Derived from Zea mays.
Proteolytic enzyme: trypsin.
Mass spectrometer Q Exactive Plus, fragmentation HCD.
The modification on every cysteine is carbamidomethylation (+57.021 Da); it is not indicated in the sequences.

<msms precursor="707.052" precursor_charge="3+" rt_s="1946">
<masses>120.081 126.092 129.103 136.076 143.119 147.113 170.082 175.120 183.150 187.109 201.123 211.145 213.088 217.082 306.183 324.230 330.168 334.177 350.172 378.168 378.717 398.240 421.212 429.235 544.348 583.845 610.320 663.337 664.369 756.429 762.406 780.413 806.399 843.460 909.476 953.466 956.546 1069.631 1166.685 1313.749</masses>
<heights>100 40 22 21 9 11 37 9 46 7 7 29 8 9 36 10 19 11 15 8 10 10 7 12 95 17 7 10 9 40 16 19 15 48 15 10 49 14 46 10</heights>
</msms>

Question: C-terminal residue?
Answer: It is lysine (K).

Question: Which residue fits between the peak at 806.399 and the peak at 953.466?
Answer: The gap comes to 147.067. The residue that fits is phenylalanine (F), residue mass 147.068.

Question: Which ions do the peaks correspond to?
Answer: y1 147.113, y5 544.348, y7 756.429, y7²⁺ 378.717, y8 843.460, y9 956.546, y10 1069.631, y11 1166.685, y11²⁺ 583.845, y12 1313.749, b2 378.168, b6 806.399, b7 953.466, y1-H2O 129.103, a1 187.109, a2 350.172, internal PI-CO 183.150, internal LS 201.123, internal PI 211.145, internal PD 213.088, internal SE 217.082, internal PIL 324.230, internal SEI 330.168, internal PATK 398.240, internal SEIV 429.235, internal PDPATK 610.320, immonium F 120.081, immonium Y 136.076

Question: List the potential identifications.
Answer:
1) K[Malonyl]YSEIVFPILSPDPATKK: 0.99

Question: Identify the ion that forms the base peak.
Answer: The signal at m/z 120.081 is annotated immonium F: the immonium ion of phenylalanine.

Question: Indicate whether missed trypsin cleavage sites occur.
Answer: 1: after K17.